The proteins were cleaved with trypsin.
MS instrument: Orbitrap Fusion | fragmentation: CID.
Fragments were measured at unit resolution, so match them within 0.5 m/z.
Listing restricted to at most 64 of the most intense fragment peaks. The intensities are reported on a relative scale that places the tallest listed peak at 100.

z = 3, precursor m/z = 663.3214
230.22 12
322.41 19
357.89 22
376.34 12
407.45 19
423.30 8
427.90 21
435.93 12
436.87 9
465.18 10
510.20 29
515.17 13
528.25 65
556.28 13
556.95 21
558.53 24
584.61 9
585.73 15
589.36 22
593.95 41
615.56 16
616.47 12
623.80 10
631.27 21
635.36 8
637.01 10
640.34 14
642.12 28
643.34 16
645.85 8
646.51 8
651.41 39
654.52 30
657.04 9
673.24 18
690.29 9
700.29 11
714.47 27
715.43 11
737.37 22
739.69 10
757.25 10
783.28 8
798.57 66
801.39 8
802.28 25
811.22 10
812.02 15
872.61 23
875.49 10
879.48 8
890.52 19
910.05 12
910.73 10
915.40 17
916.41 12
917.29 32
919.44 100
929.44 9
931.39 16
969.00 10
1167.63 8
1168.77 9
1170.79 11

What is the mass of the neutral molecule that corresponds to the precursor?
Evaluating 3 × (m/z − 1.00728) gives 1986.942 Da.

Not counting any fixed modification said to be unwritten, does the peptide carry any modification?
The answer is yes: a TMT 6/10/11-plex tag on the N-terminus and oxidation on M14.

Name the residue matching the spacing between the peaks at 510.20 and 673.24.
Measured gap 163.04 versus residue mass 163.06: a match to tyrosine (Y).

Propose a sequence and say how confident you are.
[TMT6plex]-EILDTAGQEEYSTM[Oxidation]R
Reliability: almost certain, 99%

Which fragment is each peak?
423.30 y3 | 465.18 b7++ | 510.20 y4 | 593.95 b9++ | 673.24 y5 | 700.29 b4 | 801.39 b5 | 802.28 y6 | 872.61 b6 | 929.44 b7 | 931.39 y7

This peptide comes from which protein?
Ras-related protein Rap-1 (PAPYR_7758, A0ABQ8UHZ1), residues 53 to 67.

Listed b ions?
b4, b5, b6, b7 and b9.

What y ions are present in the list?
y3, y4, y5, y6 and y7.